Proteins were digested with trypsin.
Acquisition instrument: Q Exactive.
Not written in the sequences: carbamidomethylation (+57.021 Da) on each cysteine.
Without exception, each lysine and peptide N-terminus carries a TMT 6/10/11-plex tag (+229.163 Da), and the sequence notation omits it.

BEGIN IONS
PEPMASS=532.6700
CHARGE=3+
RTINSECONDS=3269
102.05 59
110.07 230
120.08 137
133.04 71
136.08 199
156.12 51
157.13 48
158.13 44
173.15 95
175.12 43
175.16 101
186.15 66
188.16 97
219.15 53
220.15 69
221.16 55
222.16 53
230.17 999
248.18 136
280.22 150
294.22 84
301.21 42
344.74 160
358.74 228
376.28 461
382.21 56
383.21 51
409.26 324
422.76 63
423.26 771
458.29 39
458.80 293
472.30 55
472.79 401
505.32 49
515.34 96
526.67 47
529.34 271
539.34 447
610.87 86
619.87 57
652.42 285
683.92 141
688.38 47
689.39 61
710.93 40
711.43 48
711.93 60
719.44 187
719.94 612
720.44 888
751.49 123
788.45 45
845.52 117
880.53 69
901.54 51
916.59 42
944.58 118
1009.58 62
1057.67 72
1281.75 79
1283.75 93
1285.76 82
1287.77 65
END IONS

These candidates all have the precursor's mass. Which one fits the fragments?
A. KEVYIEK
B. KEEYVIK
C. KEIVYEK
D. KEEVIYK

D, that is, KEEVIYK.

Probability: 99%
Fragment annotation: 376.28 is y1 | 539.34 is y2 | 652.42 is y3 | 751.49 is y4 | 880.53 is y5 | 1009.58 is y6 | 294.22 is b1++ | 358.74 is b2++ | 845.52 is b3 | 423.26 is b3++ | 944.58 is b4 | 472.79 is b4++ | 1057.67 is b5 | 529.34 is b5++ | 610.87 is b6++ | 916.59 is a4 | 526.67 is precursor-H2O+++ | 102.05 is immonium E | 136.08 is immonium Y | 230.17 is intact tag